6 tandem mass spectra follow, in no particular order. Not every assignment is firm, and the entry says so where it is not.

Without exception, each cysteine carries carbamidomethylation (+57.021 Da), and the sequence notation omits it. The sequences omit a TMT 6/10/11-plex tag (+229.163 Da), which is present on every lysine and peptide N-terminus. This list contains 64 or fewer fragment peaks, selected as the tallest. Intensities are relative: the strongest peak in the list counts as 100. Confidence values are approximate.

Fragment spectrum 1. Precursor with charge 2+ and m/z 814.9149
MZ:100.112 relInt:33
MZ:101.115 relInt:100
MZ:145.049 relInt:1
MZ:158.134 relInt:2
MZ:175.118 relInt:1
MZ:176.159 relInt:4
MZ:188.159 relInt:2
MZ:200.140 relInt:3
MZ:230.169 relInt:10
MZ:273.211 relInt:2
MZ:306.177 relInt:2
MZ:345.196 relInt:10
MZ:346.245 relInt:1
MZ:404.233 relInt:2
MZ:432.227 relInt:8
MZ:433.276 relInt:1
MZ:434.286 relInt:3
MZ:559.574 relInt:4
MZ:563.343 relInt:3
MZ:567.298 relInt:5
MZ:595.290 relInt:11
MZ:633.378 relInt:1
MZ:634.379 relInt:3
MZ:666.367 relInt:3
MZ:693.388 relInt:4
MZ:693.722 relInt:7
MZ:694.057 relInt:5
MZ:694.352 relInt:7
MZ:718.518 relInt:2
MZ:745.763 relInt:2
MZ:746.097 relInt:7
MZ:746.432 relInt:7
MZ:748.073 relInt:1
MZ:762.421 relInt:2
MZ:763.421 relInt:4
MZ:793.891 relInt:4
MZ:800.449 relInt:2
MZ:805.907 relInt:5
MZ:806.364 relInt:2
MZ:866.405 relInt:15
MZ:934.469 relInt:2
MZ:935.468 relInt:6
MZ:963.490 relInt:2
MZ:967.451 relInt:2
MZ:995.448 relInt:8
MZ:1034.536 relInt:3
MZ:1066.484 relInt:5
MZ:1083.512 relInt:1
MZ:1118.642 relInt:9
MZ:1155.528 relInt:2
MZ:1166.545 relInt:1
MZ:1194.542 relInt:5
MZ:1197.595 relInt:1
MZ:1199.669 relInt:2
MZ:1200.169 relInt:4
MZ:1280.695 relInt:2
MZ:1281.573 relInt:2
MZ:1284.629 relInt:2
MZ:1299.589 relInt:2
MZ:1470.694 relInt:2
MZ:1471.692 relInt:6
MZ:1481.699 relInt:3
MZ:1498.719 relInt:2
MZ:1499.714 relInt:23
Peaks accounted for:
963.490 → y7
1034.536 → y8 +A
1197.595 → y9 +Y
1284.629 → y10 +S
345.196 → b1 +D
432.227 → b2 +S
595.290 → b3 +Y
404.233 → a2
567.298 → a3
805.907 → precursor-H2O^2
230.169 → intact tag
Suggested sequence: DSYAGDEAQSK
Estimated confidence: very weak
Measured neutral mass: 1627.815 Da

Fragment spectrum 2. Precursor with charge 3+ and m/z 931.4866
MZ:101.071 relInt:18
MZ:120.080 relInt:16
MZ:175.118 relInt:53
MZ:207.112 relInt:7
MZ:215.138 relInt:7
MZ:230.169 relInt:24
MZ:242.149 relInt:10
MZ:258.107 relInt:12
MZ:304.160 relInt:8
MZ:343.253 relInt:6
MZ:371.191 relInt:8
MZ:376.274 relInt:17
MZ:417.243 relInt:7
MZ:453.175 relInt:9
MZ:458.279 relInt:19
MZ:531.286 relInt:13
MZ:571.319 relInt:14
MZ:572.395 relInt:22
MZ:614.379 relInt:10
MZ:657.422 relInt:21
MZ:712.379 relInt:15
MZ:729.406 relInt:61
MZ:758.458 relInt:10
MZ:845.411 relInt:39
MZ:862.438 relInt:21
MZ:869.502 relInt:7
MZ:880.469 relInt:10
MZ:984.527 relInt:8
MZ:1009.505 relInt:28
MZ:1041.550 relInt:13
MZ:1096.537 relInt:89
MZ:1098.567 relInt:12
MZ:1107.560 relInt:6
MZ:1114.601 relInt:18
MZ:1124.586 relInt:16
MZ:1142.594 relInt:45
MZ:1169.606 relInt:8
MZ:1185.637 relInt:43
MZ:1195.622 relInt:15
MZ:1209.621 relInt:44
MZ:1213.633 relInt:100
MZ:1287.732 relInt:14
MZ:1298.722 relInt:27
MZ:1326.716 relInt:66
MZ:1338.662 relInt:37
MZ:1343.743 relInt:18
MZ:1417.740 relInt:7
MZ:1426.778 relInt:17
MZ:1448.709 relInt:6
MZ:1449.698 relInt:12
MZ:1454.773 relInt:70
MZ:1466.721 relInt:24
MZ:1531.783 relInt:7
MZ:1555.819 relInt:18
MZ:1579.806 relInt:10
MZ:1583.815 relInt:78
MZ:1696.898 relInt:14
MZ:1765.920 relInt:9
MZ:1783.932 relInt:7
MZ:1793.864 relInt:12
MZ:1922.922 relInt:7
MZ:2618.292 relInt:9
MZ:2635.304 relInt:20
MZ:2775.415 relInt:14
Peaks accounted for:
175.118 → y1 +R
304.160 → y2 +E
417.243 → y3 +L
531.286 → y4 +N
862.438 → y6 +W[+31.9898]L
1009.505 → y7 +F
1096.537 → y8 +S
1209.621 → y9 +I
1338.662 → y10 +E
1466.721 → y11 +Q
1579.806 → y12 +L
343.253 → b1 +L
458.279 → b2 +D
614.379 → b3 +R
729.406 → b4 +D
984.527 → b7 +PAS
1041.550 → b8 +G
1142.594 → b9 +T
1213.633 → b10 +A
1326.716 → b11 +L
1454.773 → b12 +Q
1583.815 → b13 +E
1696.898 → b14 +I
1783.932 → b15 +S
845.411 → y6-NH3
1448.709 → y11-H2O
1449.698 → y11-NH3
712.379 → b4-NH3
880.469 → b6-NH3
1124.586 → b9-H2O
1195.622 → b10-H2O
1765.920 → b15-H2O
1114.601 → a9
1185.637 → a10
1298.722 → a11
1426.778 → a12
1555.819 → a13
242.149 → int. LQ
258.107 → int. QE
371.191 → int. LQE
453.175 → int. SFW[+31.9898]
101.071 → imm Q
120.080 → imm F
230.169 → intact tag
Suggested sequence: LDRDPASGTALQEISFW[+31.9898]LNLER
Estimated confidence: strong
Modified residues: dioxidation on W17
Backbone bonds with an ion: 18 of 21
Measured neutral mass: 2791.438 Da
Residues the ladder does not order: P5-S7, W17-L18

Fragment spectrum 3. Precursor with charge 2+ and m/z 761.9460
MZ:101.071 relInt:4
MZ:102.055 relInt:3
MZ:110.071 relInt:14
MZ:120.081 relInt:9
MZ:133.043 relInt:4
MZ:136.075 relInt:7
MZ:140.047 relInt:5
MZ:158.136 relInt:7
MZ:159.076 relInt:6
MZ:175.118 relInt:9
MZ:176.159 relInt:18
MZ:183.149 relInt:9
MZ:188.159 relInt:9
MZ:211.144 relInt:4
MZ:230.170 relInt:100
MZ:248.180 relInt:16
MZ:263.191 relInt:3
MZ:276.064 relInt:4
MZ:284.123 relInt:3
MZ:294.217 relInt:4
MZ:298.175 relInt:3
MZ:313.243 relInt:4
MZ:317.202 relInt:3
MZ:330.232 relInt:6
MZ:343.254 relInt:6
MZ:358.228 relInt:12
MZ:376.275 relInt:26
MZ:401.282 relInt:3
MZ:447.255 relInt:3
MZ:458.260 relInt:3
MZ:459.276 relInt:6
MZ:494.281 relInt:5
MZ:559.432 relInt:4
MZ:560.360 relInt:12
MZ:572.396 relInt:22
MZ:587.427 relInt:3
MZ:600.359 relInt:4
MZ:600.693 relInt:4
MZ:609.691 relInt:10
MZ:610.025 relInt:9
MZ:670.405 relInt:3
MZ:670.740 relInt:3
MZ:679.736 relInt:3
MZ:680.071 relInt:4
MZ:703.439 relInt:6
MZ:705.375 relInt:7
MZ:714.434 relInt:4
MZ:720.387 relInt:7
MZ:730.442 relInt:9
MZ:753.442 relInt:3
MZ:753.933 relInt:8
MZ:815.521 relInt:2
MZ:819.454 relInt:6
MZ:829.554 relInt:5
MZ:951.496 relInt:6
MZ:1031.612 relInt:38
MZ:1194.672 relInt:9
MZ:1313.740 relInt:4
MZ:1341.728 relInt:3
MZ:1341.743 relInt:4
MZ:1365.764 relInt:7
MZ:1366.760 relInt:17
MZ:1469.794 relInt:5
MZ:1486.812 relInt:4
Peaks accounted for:
376.275 → y1 +K
572.396 → y3 +PV
703.439 → y4 +M
358.228 → b1 +Q
459.276 → b2 +T
720.387 → b4 +FN
819.454 → b5 +V
330.232 → a1
101.071 → imm Q
120.081 → imm F
230.170 → intact tag
Suggested sequence: QTFNVMPVK picked at isotope +1
Estimated confidence: very strong
Modified residues: only the fixed ones
Backbone bonds with an ion: 6 of 8
Measured neutral mass: 1521.877 Da (M+1 peak)
Residues the ladder does not order: F3-N4, P7-V8

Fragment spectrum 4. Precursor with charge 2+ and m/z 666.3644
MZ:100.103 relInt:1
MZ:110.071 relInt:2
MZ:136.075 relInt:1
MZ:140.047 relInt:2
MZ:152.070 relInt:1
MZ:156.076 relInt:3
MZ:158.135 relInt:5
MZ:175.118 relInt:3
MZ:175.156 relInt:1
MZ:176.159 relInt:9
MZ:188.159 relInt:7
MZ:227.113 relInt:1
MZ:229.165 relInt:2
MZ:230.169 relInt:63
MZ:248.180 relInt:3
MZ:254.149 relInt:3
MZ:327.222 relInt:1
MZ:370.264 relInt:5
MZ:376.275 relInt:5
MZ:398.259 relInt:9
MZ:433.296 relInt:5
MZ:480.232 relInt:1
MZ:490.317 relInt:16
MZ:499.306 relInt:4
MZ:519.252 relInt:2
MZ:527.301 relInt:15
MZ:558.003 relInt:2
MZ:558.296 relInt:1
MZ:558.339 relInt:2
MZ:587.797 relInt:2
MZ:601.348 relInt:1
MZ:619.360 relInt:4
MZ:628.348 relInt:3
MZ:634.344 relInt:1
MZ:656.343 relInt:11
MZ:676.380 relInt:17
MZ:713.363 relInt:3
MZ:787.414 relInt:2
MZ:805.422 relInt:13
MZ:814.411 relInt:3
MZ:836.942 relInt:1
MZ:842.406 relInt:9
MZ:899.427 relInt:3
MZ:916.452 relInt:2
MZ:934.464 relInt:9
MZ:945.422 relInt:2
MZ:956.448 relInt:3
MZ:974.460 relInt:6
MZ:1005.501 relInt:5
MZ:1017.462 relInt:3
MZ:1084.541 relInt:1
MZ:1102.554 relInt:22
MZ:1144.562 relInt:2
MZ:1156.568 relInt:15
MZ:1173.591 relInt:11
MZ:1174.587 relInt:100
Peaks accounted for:
376.275 → y1 +K
433.296 → y2 +G
490.317 → y3 +G
619.360 → y4 +E
676.380 → y5 +G
805.422 → y6 +E
934.464 → y7 +E
1005.501 → y8 +A
327.222 → b1 +P
398.259 → b2 +A
527.301 → b3 +E
656.343 → b4 +E
713.363 → b5 +G
842.406 → b6 +E
899.427 → b7 +G
956.448 → b8 +G
601.348 → y4-H2O
787.414 → y6-H2O
916.452 → y7-H2O
370.264 → a2
499.306 → a3
628.348 → a4
814.411 → a6
230.169 → intact tag
Suggested sequence: PAEEGEGGK
Estimated confidence: very strong
Modified residues: only the fixed ones
Backbone bonds with an ion: 8 of 8
Measured neutral mass: 1330.714 Da
Residues the ladder does not order: none

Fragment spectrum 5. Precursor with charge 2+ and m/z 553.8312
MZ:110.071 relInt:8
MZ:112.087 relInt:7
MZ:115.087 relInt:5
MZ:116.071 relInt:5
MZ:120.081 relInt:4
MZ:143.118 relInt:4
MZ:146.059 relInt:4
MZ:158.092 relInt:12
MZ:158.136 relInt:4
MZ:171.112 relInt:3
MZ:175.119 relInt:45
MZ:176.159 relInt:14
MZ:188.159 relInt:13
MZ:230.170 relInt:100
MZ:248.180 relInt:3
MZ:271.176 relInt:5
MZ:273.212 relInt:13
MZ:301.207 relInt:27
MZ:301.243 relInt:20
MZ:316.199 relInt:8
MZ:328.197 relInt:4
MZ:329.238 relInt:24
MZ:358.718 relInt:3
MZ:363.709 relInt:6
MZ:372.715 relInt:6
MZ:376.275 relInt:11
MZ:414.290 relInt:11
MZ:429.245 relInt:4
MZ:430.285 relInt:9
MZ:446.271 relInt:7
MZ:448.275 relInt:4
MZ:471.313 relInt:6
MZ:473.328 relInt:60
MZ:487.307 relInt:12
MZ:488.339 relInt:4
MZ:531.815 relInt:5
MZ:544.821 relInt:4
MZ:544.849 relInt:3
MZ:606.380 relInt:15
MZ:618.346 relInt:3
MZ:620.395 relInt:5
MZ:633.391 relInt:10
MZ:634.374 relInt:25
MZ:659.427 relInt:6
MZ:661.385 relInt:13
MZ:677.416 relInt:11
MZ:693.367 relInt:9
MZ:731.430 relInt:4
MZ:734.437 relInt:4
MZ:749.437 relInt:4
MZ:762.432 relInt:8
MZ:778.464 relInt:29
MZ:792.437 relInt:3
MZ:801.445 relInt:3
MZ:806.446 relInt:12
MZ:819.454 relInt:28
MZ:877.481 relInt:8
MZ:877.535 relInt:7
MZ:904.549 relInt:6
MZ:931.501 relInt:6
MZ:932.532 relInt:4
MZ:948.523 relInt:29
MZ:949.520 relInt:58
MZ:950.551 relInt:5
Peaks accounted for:
175.119 → y1 +R
446.271 → y4 +TGL
693.367 → y6 +GW[+3.9949]
806.446 → y7 +L
301.207 → b1 +A
414.290 → b2 +L
471.313 → b3 +G
661.385 → b4 +W[+3.9949]
762.432 → b5 +T
819.454 → b6 +G
932.532 → b7 +L
158.092 → y1-NH3
271.176 → y2-NH3
328.197 → y3-NH3
429.245 → y4-NH3
801.445 → b6-H2O
273.212 → a1
633.391 → a4
734.437 → a5
544.821 → precursor-H2O^2
112.087 → imm R-NH3
230.170 → intact tag
Suggested sequence: ALGW[+3.9949]TGLR
Estimated confidence: strong
Modified residues: oxidation to kynurenine on W4
Backbone bonds with an ion: 7 of 7
Measured neutral mass: 1105.648 Da
Residues the ladder does not order: none

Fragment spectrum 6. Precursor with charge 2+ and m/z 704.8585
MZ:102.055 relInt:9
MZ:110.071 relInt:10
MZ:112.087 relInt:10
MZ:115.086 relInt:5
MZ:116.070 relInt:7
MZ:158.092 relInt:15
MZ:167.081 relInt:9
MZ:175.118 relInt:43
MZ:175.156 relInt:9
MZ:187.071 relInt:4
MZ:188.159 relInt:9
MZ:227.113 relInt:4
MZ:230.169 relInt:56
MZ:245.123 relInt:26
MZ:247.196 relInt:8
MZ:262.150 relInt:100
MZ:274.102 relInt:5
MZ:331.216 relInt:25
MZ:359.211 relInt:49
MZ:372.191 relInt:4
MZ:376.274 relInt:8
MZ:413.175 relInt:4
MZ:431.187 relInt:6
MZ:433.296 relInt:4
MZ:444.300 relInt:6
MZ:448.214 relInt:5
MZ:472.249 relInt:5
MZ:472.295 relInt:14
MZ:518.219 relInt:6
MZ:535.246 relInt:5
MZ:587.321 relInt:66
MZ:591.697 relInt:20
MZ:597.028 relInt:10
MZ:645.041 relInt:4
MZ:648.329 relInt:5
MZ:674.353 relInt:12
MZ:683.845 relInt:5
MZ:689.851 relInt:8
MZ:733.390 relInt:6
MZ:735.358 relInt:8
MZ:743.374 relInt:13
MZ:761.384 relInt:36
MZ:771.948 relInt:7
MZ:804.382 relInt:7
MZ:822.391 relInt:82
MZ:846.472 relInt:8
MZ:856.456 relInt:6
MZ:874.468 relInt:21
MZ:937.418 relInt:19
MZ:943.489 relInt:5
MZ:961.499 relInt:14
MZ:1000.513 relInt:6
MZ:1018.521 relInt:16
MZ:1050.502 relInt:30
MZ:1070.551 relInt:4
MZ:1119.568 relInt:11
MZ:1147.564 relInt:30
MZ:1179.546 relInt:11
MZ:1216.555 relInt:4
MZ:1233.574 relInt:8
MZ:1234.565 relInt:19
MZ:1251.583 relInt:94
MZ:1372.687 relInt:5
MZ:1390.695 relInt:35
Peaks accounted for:
175.118 → y1 +R
262.150 → y2 +S
448.214 → y4 +GE
535.246 → y5 +S
648.329 → y6 +L
735.358 → y7 +S
822.391 → y8 +S
937.418 → y9 +D
1050.502 → y10 +L
359.211 → b1 +E
472.295 → b2 +L
587.321 → b3 +D
674.353 → b4 +S
761.384 → b5 +S
874.468 → b6 +L
961.499 → b7 +S
1018.521 → b8 +G
1147.564 → b9 +E
158.092 → y1-NH3
245.123 → y2-NH3
431.187 → y4-NH3
518.219 → y5-NH3
804.382 → y8-H2O
743.374 → b5-H2O
856.456 → b6-H2O
943.489 → b7-H2O
1000.513 → b8-H2O
331.216 → a1
444.300 → a2
733.390 → a5
846.472 → a6
1119.568 → a9
187.071 → int. GE
274.102 → int. SGE
102.055 → imm E
112.087 → imm R-NH3
230.169 → intact tag
Suggested sequence: ELDSSLSGESR
Estimated confidence: very strong
Modified residues: only the fixed ones
Backbone bonds with an ion: 10 of 10
Measured neutral mass: 1407.702 Da
Residues the ladder does not order: none

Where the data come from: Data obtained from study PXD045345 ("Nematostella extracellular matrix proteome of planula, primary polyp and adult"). Sample source (organism): Nematostella vectensis. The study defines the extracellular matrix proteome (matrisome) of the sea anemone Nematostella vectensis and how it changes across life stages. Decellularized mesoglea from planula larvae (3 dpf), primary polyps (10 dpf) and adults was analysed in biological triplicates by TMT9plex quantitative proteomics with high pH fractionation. For digestion, trypsin was used. Which instrument? Q Exactive.